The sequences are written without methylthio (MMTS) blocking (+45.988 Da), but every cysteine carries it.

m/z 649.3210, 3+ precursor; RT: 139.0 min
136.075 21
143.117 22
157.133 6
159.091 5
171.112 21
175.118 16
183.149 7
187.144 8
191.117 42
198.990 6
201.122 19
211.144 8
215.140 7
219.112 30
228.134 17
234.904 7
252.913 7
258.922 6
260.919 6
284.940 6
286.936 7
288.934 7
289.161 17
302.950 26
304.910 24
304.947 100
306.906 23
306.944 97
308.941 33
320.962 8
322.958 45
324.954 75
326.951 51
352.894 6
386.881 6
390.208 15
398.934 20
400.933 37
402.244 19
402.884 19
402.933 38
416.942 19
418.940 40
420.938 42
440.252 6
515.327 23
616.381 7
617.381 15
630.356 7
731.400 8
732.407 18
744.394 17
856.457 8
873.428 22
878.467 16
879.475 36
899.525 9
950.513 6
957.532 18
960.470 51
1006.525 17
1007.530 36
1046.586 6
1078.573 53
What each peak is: 175.118 = y1, 289.161 = y2, 402.244 = y3, 515.327 = y4, 630.356 = y5, 744.394 = y6, 960.470 = y8, 171.112 = b2, 143.117 = a2
Leading candidate: VACPLTQNLSENDLINR (0.99)
Modified residues: only the fixed ones
Monoisotopic mass: 1944.9397 Da
Precursor error: +0.7 ppm
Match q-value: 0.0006
Taxon: Saccharomyces cerevisiae
Observed mass: 1944.941 Da
Order taken from the database: V1-A2, C3-L9, S10-E11
Likely co-fragmented peptide: AFAGAFDLLTNR (2+), giving 219.112 = b2, 390.208 = y3, 731.400 = y6, 878.467 = y7, 1006.525 = y9

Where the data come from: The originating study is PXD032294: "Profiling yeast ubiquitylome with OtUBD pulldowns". The sample was taken from Saccharomyces cerevisiae. Sample conditions: material: whole cell lysate, affinity pulldown eluate; medium: YPD; time: mid-exponential phase. Digestion: trypsin. Source instrument: Q Exactive.